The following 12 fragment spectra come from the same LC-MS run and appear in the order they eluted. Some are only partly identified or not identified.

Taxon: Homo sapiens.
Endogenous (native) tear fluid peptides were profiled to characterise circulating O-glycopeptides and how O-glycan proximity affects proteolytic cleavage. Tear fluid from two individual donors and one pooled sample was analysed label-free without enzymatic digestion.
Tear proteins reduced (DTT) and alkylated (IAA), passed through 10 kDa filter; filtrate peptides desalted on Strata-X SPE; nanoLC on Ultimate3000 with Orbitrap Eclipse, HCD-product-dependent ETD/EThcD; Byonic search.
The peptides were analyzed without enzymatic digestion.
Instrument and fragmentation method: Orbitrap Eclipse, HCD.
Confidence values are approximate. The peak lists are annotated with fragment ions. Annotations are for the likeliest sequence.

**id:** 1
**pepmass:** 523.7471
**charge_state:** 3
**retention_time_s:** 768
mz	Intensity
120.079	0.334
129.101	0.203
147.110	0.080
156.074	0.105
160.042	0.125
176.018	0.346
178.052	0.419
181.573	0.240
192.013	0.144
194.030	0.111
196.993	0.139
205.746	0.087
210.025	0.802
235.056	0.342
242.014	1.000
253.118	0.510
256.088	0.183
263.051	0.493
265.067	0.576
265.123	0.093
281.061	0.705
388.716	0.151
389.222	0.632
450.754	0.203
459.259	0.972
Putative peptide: unassigned

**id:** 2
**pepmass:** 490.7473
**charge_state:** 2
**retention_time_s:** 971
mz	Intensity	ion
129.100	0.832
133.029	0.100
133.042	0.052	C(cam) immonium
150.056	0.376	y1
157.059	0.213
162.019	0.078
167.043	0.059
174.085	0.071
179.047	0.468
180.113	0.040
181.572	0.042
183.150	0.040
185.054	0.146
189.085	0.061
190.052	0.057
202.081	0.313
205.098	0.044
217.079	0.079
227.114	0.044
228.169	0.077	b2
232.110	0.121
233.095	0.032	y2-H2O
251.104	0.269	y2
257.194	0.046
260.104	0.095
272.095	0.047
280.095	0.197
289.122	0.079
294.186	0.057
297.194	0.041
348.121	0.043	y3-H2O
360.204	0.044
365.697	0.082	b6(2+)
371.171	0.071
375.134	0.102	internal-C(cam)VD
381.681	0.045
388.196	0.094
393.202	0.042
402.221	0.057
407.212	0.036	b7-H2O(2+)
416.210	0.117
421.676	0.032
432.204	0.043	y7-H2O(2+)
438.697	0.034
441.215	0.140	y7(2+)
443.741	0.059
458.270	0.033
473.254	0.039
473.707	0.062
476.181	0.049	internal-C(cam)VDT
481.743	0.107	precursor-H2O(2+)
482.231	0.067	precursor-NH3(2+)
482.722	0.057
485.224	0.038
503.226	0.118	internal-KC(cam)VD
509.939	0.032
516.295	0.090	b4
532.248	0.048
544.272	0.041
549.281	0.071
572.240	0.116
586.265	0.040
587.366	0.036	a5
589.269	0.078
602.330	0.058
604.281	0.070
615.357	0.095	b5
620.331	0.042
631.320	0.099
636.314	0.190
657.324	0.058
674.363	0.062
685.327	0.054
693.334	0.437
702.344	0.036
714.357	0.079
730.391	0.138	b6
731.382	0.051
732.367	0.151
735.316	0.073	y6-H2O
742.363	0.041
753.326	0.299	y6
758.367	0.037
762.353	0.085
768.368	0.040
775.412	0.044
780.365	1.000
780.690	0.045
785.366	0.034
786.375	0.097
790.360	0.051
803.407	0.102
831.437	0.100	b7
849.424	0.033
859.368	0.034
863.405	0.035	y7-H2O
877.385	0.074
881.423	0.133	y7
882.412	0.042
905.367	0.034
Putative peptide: VKKC(cam)VDTM
P(correct): 90%
PTMs: carbamidomethylation on C4 | Calculated monoisotopic mass: 979.4831 Da | Mass error: -3.1 ppm | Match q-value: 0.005

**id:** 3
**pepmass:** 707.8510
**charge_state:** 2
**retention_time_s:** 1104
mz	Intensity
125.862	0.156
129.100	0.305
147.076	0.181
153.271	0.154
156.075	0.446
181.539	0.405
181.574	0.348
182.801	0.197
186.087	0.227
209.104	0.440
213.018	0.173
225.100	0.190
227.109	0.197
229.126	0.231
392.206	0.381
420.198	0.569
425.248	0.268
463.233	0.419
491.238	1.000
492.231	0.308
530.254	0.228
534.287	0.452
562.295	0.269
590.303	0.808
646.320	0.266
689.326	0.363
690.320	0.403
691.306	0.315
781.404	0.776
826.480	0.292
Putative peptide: unknown

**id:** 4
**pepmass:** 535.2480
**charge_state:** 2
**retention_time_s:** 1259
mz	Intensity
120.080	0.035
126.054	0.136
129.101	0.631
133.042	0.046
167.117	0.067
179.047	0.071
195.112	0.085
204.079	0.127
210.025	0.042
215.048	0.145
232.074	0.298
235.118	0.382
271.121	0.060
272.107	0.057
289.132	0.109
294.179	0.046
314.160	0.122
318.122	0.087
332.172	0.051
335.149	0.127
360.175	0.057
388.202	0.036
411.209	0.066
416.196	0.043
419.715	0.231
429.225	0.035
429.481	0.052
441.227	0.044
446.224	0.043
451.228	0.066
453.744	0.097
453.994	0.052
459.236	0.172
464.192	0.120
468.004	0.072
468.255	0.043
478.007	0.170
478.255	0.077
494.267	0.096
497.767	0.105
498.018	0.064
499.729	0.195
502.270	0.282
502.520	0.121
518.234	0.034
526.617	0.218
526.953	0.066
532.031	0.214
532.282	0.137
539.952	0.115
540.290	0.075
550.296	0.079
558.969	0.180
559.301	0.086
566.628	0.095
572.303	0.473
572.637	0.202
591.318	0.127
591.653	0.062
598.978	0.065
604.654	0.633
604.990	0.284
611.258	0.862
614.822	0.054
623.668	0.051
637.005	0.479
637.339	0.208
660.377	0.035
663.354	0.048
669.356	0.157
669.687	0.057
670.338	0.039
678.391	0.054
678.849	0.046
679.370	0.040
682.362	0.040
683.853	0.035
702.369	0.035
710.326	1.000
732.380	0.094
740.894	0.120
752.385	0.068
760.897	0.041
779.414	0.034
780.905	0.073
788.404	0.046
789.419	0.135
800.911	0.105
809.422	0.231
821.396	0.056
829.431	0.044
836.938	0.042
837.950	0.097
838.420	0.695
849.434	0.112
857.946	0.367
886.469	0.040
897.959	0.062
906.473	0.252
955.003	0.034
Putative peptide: none found

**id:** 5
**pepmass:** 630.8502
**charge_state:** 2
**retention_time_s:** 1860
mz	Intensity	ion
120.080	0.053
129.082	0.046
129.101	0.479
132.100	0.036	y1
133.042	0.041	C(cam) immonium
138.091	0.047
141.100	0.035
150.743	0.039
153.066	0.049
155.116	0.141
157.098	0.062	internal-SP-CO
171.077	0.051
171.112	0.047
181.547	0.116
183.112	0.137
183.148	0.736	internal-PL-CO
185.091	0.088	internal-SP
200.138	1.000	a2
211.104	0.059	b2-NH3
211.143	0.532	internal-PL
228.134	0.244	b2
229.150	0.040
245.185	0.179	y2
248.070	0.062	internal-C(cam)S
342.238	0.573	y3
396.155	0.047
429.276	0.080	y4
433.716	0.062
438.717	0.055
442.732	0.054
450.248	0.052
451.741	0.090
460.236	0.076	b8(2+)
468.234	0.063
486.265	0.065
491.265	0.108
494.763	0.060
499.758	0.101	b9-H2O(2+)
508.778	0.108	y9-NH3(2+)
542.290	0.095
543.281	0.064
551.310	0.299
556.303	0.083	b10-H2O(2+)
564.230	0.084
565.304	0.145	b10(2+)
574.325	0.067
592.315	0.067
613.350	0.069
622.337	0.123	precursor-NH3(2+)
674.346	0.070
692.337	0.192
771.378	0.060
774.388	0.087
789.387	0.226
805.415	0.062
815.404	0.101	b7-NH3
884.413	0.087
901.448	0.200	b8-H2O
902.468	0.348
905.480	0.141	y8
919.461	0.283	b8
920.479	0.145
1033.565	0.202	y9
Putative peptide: NLKKC(cam)STSPLL
P(correct): 95%
PTMs: carbamidomethylation on C5 | Calculated monoisotopic mass: 1259.6908 Da | Mass error: -3.9 ppm | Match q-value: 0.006

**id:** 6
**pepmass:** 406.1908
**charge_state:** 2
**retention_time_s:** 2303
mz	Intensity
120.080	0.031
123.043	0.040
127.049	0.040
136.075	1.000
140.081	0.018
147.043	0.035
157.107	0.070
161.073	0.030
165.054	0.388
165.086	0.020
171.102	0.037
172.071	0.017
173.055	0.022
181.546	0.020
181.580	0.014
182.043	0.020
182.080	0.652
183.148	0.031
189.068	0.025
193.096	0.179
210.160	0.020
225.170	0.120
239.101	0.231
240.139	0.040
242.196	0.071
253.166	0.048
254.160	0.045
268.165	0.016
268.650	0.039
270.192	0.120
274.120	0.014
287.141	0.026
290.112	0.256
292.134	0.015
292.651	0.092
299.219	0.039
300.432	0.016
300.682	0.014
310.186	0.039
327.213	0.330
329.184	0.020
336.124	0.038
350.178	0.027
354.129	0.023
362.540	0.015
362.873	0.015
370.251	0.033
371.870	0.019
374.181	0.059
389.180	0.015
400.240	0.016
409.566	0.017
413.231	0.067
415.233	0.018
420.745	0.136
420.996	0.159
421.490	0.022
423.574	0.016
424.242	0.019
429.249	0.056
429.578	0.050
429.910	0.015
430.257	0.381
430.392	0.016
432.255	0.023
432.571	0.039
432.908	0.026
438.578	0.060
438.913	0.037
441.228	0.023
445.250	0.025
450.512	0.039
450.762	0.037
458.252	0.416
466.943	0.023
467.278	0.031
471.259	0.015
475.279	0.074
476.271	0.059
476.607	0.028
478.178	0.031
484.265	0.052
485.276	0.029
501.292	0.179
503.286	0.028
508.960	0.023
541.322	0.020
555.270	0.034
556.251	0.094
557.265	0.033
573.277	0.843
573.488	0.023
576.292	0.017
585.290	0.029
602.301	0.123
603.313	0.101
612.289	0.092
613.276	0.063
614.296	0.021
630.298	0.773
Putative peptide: unassigned

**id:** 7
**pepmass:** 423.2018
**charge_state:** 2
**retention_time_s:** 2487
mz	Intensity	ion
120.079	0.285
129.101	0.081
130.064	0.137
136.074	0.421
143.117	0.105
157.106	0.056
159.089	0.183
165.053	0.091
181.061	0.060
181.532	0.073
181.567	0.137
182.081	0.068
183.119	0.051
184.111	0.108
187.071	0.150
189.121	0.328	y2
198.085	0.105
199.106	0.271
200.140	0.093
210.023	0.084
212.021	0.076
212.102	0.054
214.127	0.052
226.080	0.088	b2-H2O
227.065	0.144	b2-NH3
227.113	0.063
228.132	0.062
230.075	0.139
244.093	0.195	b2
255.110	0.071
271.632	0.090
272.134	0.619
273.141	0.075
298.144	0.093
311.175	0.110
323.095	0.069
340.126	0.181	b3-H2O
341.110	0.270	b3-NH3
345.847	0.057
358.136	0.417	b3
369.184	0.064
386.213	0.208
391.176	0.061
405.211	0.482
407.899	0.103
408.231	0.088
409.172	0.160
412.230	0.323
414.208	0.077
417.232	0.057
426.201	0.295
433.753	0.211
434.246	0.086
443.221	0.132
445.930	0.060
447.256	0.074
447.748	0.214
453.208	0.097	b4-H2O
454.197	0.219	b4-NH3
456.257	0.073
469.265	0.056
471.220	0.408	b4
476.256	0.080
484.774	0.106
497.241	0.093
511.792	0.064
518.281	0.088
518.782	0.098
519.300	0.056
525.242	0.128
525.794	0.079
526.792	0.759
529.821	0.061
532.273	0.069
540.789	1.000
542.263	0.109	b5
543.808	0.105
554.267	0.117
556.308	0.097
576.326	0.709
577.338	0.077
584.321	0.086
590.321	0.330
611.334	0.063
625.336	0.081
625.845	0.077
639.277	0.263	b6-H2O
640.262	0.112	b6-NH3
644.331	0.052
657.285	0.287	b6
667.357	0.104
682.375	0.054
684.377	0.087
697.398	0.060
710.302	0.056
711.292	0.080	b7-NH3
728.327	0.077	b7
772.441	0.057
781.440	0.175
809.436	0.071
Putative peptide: QDNIADAV
P(correct): 95%
PTMs: none | Calculated monoisotopic mass: 844.3927 Da | Mass error: -4.3 ppm | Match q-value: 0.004

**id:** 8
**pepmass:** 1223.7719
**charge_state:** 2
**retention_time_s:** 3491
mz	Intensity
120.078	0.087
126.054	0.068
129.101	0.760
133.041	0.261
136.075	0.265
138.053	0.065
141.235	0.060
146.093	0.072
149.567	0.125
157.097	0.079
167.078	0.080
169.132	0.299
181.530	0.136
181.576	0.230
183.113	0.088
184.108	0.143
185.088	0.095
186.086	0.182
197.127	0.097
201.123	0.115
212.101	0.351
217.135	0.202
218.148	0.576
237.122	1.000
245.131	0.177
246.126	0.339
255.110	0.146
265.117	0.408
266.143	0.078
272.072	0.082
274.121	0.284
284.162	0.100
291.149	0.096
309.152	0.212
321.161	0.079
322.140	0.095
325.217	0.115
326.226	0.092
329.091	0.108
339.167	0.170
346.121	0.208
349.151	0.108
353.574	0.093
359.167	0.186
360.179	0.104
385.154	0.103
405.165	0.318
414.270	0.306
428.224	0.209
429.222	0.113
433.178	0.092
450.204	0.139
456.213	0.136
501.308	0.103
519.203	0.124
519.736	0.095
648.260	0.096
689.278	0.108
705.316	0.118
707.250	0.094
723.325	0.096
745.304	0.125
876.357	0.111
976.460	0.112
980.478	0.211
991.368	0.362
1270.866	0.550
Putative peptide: none found

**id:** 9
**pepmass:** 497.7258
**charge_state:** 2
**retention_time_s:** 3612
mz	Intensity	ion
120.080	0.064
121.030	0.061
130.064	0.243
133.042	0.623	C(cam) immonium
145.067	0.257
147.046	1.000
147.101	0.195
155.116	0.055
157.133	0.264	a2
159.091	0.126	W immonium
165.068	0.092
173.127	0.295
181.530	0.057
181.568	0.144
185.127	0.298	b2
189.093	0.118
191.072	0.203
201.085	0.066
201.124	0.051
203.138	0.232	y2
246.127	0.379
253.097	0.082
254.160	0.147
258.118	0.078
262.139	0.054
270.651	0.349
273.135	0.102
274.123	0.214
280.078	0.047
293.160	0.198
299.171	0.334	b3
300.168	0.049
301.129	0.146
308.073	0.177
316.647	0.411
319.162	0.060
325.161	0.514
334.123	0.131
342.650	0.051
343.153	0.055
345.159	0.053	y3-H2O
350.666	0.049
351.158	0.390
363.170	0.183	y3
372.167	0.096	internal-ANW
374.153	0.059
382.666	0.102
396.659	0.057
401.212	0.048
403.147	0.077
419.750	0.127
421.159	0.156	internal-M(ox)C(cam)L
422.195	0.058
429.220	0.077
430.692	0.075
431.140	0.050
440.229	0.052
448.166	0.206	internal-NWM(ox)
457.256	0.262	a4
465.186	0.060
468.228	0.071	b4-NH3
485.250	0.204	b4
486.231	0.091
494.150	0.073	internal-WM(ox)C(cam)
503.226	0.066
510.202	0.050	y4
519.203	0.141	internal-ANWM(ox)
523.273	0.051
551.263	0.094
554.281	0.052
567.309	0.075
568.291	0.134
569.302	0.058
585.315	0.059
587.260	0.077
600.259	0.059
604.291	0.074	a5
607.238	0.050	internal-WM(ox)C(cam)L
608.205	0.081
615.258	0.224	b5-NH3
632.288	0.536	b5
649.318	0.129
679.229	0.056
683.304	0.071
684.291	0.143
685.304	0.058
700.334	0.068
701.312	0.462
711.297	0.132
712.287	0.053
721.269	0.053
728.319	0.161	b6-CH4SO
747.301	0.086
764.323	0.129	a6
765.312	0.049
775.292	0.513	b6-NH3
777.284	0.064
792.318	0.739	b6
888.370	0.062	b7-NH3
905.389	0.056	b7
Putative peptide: LANWM(ox)C(cam)LA
P(correct): 95%
PTMs: oxidation on M5 and carbamidomethylation on C6 | Calculated monoisotopic mass: 993.4412 Da | Mass error: -4.2 ppm | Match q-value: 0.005

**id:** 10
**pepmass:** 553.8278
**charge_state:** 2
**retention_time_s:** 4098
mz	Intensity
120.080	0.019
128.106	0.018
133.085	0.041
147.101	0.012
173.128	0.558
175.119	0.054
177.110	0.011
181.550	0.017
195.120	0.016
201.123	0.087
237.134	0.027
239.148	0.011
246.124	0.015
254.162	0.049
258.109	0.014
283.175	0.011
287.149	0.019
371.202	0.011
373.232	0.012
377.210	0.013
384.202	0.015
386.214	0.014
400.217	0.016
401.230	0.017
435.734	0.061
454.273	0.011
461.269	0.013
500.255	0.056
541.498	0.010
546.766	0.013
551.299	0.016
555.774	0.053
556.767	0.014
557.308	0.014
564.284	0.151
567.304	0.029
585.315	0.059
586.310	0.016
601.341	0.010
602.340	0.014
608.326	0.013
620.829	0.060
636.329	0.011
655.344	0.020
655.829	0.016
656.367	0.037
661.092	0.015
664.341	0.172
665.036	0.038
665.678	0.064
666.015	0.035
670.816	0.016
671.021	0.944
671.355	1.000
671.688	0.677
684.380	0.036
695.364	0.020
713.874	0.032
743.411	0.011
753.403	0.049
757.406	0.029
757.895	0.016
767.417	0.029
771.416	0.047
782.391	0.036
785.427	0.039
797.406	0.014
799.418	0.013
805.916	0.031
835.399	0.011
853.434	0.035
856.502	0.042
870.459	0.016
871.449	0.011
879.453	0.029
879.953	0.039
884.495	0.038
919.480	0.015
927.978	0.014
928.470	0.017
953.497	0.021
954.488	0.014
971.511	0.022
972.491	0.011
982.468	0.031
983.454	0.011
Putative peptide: not identified

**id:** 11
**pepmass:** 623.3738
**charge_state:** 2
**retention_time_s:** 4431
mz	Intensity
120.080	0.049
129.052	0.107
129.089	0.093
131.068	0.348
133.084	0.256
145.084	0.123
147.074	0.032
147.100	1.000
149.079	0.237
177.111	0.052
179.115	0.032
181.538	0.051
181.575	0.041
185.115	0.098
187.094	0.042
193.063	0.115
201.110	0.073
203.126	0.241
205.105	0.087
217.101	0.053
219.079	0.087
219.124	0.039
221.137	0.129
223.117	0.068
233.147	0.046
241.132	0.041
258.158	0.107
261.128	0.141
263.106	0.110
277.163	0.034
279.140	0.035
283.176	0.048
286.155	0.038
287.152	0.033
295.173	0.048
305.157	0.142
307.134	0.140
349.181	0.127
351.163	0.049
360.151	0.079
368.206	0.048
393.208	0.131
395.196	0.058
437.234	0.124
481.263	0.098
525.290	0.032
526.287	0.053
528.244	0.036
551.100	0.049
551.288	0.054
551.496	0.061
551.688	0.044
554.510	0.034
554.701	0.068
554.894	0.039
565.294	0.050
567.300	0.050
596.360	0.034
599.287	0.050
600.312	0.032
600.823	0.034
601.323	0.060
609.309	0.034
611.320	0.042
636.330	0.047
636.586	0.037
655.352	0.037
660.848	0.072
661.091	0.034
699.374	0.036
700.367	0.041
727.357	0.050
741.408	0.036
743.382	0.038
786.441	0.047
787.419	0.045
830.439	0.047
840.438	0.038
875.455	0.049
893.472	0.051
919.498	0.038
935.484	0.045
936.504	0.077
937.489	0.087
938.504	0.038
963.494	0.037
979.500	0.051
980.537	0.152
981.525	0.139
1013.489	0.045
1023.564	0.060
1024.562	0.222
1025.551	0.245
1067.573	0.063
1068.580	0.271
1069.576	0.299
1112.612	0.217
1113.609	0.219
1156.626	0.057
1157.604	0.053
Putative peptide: unassigned

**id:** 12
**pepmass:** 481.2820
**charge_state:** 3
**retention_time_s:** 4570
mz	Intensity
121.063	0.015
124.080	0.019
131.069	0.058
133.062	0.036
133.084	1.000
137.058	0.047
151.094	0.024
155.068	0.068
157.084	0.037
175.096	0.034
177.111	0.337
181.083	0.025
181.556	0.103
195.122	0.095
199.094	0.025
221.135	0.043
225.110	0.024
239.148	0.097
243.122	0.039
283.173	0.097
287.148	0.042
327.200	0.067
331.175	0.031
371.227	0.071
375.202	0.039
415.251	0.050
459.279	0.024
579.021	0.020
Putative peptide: unassigned